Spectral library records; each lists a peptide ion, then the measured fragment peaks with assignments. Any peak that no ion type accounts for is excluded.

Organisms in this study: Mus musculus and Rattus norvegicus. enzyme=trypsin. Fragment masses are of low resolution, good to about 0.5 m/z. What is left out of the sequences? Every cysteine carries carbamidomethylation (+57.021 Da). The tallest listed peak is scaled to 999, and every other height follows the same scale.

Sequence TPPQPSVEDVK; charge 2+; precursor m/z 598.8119
246.14 123 y(2)
278.23 75 b(3)-H2O
424.05 175 b(4)
490.33 63 y(4)
499.87 999 y(9)++
548.41 564 y(10)++
589.59 806 precursor-H2O++
773.35 773 y(7)
901.60 77 y(8)
951.45 536 b(9)
998.51 884 y(9)
999.53 120 y(9) 13C
1050.54 65 b(10)
Estimated confidence: 99%

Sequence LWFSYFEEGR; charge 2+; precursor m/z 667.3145
232.04 22 y(2)
272.14 49 a(2)
300.09 223 b(2)
361.28 49 y(3)
447.25 62 b(3)
490.17 111 y(4)
516.26 12 b(4)-H2O
517.73 25 y(8)++
534.28 37 b(4)
610.78 26 y(9)++
637.27 296 y(5)
638.37 31 y(5) 13C
658.39 212 precursor-H2O++
679.23 50 b(5)-H2O
697.30 73 b(5)
800.30 140 y(6)
801.38 16 y(6) 13C
826.30 32 b(6)-H2O
844.37 45 b(6)
869.32 14 y(7)-H2O
887.35 330 y(7)
888.36 36 y(7) 13C
973.36 40 b(7)
1016.38 33 y(8)-H2O
1034.44 999 y(8)
1035.40 155 y(8) 13C
1102.38 33 b(8)
Estimated confidence: 99%